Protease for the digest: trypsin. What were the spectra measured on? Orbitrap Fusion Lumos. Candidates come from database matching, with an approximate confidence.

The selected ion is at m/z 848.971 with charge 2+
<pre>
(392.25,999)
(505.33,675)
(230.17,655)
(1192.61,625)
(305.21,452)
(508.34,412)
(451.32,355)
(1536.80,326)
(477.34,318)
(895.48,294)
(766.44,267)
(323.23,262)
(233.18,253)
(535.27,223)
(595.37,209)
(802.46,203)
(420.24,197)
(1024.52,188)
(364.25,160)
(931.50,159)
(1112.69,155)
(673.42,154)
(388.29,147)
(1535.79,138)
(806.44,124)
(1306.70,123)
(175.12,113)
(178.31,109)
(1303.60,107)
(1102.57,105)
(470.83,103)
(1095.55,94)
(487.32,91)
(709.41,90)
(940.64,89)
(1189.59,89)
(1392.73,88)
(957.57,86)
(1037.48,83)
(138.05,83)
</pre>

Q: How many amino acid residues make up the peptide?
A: Its length is 11 residues.

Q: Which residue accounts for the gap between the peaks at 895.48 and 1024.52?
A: Peak-to-peak difference 129.04; matches glutamate (E), residue mass 129.04.

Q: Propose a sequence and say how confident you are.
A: [+304.2071]-SLPAEEGNSGK[+304.2071]
Est. probability: 99%

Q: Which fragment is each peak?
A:
305.21 → tag ion
364.25 → a1
392.25 → b1
451.32 → y1
477.34 → a2
487.32 → b2-H2O
505.33 → b2
508.34 → y2
595.37 → y3
673.42 → b4
709.41 → y4
766.44 → y5
802.46 → b5
895.48 → y6
931.50 → b6
1024.52 → y7
1095.55 → y8
1102.57 → b8
1192.61 → y9

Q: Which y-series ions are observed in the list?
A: y1, y2, y3, y4, y5, y6, y7, y8 and y9.

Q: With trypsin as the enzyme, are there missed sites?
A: No, none.

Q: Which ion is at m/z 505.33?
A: That peak, m/z 505.33, is b2: the first 2 residues (SL), charge 1+.